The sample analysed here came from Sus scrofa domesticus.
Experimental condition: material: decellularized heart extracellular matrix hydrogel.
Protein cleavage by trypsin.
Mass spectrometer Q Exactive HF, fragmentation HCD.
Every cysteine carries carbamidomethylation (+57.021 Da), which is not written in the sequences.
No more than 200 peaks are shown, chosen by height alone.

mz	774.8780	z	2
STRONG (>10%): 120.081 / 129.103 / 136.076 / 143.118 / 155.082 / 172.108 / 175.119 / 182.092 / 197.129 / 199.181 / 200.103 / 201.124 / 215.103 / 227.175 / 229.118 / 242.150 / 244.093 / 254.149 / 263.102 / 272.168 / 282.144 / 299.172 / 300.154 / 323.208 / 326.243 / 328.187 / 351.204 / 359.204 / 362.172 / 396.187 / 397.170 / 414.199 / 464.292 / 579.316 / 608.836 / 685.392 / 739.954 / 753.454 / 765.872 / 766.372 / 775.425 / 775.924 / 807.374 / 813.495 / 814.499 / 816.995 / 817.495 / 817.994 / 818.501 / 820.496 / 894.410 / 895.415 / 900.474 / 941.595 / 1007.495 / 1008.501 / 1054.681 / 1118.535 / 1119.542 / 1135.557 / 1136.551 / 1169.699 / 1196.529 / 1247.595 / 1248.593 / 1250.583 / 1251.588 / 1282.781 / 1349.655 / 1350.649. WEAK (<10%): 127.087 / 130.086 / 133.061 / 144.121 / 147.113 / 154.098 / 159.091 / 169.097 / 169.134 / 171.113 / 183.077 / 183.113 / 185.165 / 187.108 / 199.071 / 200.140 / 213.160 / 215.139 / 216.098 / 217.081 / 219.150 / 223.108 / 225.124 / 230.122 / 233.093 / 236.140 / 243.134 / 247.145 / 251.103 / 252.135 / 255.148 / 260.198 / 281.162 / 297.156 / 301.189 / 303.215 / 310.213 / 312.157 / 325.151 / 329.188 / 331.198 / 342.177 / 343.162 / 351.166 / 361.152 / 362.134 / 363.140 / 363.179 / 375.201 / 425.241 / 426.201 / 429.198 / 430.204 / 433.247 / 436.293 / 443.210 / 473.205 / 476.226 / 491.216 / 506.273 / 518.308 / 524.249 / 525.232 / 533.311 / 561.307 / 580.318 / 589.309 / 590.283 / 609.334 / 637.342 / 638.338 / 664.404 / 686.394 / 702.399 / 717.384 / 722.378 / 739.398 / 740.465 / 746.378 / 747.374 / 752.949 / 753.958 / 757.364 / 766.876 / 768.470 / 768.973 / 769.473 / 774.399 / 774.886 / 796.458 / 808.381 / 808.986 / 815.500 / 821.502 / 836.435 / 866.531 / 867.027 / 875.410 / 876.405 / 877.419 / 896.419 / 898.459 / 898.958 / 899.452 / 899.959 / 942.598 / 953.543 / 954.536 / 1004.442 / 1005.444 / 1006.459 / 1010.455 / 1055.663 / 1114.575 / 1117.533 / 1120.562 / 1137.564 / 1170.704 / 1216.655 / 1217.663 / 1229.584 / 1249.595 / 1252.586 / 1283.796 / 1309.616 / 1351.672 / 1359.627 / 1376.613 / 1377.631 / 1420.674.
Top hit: QAVDQISN(-17.03)GFFSPR [likely, 70%]; none of these [long shot, 30%]
Peaks accounted for: 120.081 imm(F), 172.108 a2, 175.119 y1, 182.092 b2-H2O, 183.077 b2-NH3, 200.103 b2, 255.148 y2-NH3, 281.162 b3-H2O, 282.144 b3-NH3, 299.172 b3, 342.177 y3-NH3, 343.162 int. VDQ, 359.204 y3, 396.187 b4-H2O, 397.170 b4-NH3, 414.199 b4, 426.201 int. QISN(-17.03), 506.273 y4, 524.249 b5-H2O, 525.232 b5-NH3, 765.872 prec-H2O^2, 766.372 prec-H2O^2 isotope, 766.876 prec-H2O^2 2nd isotope, 807.374 y7, 808.381 y7 isotope, 876.405 y8-H2O, 894.410 y8, 895.415 y8 isotope, 896.419 y8 2nd isotope, 1007.495 y9, 1008.501 y9 isotope, 1117.533 y10-H2O, 1118.535 y10-NH3, 1119.542 y10-NH3 isotope, 1135.557 y10, 1136.551 y10 isotope, 1137.564 y10 2nd isotope, 1250.583 y11, 1251.588 y11 isotope, 1252.586 y11 2nd isotope, 1349.655 y12, 1350.649 y12 isotope